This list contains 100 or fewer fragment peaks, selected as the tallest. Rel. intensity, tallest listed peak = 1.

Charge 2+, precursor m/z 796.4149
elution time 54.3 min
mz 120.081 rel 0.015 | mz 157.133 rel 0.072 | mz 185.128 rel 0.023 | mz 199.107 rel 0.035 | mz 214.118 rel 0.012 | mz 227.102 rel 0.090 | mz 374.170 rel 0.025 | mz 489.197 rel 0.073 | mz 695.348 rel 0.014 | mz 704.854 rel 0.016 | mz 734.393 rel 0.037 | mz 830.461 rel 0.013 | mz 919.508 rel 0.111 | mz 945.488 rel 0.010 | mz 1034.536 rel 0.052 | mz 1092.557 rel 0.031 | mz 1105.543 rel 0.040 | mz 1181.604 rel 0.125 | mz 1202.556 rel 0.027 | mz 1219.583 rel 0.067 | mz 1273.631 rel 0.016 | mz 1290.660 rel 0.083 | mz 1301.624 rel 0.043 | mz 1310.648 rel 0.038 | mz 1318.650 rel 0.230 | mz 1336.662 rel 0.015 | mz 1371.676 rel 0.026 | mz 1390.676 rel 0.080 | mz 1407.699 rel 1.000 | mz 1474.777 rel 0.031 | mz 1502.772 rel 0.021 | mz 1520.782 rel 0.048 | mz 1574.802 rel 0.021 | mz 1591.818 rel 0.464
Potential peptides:
* ALPEFDGKRFQNVA 99%
PTMs: none
Theoretical neutral mass: 1590.8154 Da
Precursor mass error: -0.1 ppm
Cleavages seen: 8 of 13
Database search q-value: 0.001
Measured neutral mass: 1590.815 Da
Assignments: 120.081 immonium F | 157.133 a2 | 185.128 b2 | 199.107 internal-PE-CO | 214.118 internal-NV | 227.102 internal-PE | 374.170 internal-PEF | 489.197 internal-PEFD | 695.348 y12-H2O^2+ | 734.393 y6 | 919.508 y8 | 1034.536 y9 | 1181.604 y10 | 1310.648 y11 | 1390.676 y12-NH3 | 1407.699 y12 | 1474.777 a13 | 1502.772 b13 | 1520.782 y13 | 1591.818 precursor

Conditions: Organisms in this study: Homo sapiens and Human immunodeficiency virus 1. Experimental condition: strain: CD4.221-C*12:02; material: B lymphoblastoid cells; treatment: HIV-1 NL4-3 infection; genotype: virus wild type; time: 3 days post infection; extract: HLA class I peptides (W6/32 immunoprecipitation); fraction: odd fraction pool. Peptides analyzed as is, no protease digest. The mass spectrometer was Q Exactive HF.